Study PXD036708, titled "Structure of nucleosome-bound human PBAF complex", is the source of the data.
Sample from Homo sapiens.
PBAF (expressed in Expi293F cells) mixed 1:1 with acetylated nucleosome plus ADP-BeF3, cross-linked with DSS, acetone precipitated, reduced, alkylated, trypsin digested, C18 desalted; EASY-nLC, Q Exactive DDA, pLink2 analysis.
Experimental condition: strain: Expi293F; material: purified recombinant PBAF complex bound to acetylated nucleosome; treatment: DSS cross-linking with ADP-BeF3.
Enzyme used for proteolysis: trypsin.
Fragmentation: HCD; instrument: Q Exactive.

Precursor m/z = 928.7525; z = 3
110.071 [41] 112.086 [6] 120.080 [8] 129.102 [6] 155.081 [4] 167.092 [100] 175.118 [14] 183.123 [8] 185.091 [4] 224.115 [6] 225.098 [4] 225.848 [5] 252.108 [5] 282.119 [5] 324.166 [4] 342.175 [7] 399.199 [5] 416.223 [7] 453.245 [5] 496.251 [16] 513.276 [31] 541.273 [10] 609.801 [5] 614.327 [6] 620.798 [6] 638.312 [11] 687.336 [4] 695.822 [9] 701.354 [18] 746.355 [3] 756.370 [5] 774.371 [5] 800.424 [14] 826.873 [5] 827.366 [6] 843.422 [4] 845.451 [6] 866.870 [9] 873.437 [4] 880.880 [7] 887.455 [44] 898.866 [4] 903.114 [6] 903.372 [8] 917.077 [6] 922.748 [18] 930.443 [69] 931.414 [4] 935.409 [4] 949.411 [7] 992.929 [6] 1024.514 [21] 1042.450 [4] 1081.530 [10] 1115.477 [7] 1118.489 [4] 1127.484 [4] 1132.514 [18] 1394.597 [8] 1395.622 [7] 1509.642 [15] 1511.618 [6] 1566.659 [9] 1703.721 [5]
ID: RATSPSSSVSGDFDDGHH[Carbamidomethyl]SVSTPGPSR (confidence 55%) or RATSPSSSVSGDFDDGH[Carbamidomethyl]HSVSTPGPSR (confidence 35%)
Protein: Protein polybromo-1 (PBRM1, Q86U86) | Residues: 7-33 | Taxon: Homo sapiens | Observed mass: 2783.236 Da
Assignments (first sequence):
110.071 [41] [imm(H)] 112.086 [6] [imm(R-NH3)] 120.080 [8] [imm(F)] 129.102 [6] [none] 155.081 [4] [int PG] 167.092 [100] [none] 175.118 [14] [y1+] 183.123 [8] [none] 185.091 [4] [int SP] 224.115 [6] [none] 225.098 [4] [none] 225.848 [5] [none] 252.108 [5] [none] 282.119 [5] [int H[Carbamidomethyl]S] 324.166 [4] [none] 342.175 [7] [y3-NH3+] 399.199 [5] [b4-NH3+] 416.223 [7] [b4+] 453.245 [5] [none] 496.251 [16] [b5-NH3+] 513.276 [31] [b5+] 541.273 [10] [y10++] 609.801 [5] [y11++] 614.327 [6] [y6+] 620.798 [6] [none] 638.312 [11] [y12++] 687.336 [4] [b7+] 695.822 [9] [y13++] 701.354 [18] [y7+] 746.355 [3] [none] 756.370 [5] [b8-H2O+] 774.371 [5] [b8+] 800.424 [14] [y8+] 826.873 [5] [y15++] 827.366 [6] [none] 843.422 [4] [none] 845.451 [6] [none] 866.870 [9] [none] 873.437 [4] [b9+] 880.880 [7] [none] 887.455 [44] [y9+] 898.866 [4] [none] 903.114 [6] [none] 903.372 [8] [none] 917.077 [6] [none] 922.748 [18] [parent-H2O+++] 930.443 [69] [none] 931.414 [4] [none] 935.409 [4] [none] 949.411 [7] [b18++] 992.929 [6] [b19++] 1024.514 [21] [none] 1042.450 [4] [b20++] 1081.530 [10] [y10+] 1115.477 [7] [b12-NH3+] 1118.489 [4] [none] 1127.484 [4] [b22-H2O++] 1132.514 [18] [b12+] 1394.597 [8] [b14+] 1395.622 [7] [none] 1509.642 [15] [b15+] 1511.618 [6] [none] 1566.659 [9] [b16+] 1703.721 [5] [b17+]